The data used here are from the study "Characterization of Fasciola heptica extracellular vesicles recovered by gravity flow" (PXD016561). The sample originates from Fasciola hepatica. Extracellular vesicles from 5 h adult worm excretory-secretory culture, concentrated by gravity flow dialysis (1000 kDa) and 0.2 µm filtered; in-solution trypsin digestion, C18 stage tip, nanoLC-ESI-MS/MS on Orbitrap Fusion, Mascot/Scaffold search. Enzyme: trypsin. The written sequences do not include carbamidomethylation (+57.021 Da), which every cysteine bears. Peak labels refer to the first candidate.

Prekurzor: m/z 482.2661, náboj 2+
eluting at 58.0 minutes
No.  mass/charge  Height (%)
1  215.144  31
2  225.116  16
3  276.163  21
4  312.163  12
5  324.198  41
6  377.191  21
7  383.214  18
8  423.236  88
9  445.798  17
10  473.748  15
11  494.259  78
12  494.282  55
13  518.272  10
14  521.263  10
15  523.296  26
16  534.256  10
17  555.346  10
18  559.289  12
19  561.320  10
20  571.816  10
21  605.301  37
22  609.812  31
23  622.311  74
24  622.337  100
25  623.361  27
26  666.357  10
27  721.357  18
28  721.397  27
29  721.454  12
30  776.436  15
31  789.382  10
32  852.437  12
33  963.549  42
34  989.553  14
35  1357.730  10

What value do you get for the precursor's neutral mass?
962.518 Da, calculated as (m/z − 1.00728) × 2.

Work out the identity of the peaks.
y2 +TR 276.163, y3 +F 423.236, y5 +QA 622.337, y6 +V 721.397, y5-NH3 605.301, b5-H2O 523.296, prec-NH3 2+ 473.748

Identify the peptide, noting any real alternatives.
ELVQAFTR, 0.98

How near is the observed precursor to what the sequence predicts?
The error is -0.9 ppm relative to the theoretical m/z of 482.2665.

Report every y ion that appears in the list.
y2, y3, y5 and y6.

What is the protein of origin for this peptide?
Activator of 90 kDa heat shock protein ATPase 1 (D915_005617, A0A4E0RAK2), residues 200 to 207.

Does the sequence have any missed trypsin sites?
None.